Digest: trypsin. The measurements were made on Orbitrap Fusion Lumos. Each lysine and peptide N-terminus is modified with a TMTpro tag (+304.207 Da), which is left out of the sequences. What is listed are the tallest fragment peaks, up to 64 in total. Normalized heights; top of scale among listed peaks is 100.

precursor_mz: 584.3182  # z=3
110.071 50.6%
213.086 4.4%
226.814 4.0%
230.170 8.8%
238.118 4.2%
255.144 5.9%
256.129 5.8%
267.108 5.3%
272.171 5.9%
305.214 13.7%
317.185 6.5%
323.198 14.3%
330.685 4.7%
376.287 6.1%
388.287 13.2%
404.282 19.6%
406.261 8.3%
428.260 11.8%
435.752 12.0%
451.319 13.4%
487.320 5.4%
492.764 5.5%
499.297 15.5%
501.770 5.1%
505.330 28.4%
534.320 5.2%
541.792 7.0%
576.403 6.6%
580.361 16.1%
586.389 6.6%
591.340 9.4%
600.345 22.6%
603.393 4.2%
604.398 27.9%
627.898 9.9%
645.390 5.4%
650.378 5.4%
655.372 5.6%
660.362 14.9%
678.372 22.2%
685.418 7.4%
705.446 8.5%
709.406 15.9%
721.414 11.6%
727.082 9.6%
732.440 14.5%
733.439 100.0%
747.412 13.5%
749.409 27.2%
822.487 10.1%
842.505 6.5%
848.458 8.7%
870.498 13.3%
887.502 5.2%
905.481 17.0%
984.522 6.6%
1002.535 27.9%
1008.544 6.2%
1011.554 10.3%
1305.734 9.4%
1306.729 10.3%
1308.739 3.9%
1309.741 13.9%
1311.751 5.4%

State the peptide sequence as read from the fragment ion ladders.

The precursor appears at m/z 584.3182 with charge 3+; its neutral mass is 1749.933 Da.

Series: y; read from: C-terminus; start: water plus a proton (19.018):
y2 272.171: +253.153 = possibly P + R
y? 428.260: +156.089 = possibly R, or G + V
y? 499.297: +71.037 = A
y? 600.345: +101.048 = T
y? 747.412: +147.067 = F
y? 848.458: +101.046 = T
y? 905.481: +57.023 = G
y? 1002.535: +97.054 = P
What is left from the last y ion to MH+: 748.41 = a stretch that the mass alone does not identify

Beginning at a proton (1.007), read the b ions from the N-terminus:
b1 406.261: +405.254 = T with the terminal +304.21
b2 534.320: +128.059 = Q
b3 591.340: +57.020 = G
b4 678.372: +87.032 = S
b5 749.409: +71.037 = A

These steps get as far as TQGSAPGTFTA[156.089][253.153], leaving the gaps open.

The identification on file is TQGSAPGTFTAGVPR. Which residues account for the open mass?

- GV: calculated 156.090, observed 156.089
- PR: calculated 253.154, observed 253.153
Its calculated mass is 1749.933 Da, and the precursor gives 1749.933.

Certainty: almost certain
Ions assigned:
  238.12 int(SAP-18)
  255.14 y2-17
  256.13 int(SAP)
  272.17 y2
  305.21 whole tag
  406.26 b1
  428.26 y4
  492.76 y10-18^2+
  499.30 y5
  501.77 y10^2+
  534.32 b2
  591.34 b3
  600.35 y6
  650.38 a4
  660.36 b4-18
  678.37 b4
  721.41 a5
  747.41 y7
  749.41 b5
  848.46 y8
  905.48 y9
  984.52 y10-18
  1002.54 y10
Likely also present: VTVEHPDKLEEK/4 at m/z 584.85, with y1 451.32, b2 505.33, y2 580.36, b3 604.40, y3 709.41, b4 733.44, y4 822.49, b5 870.50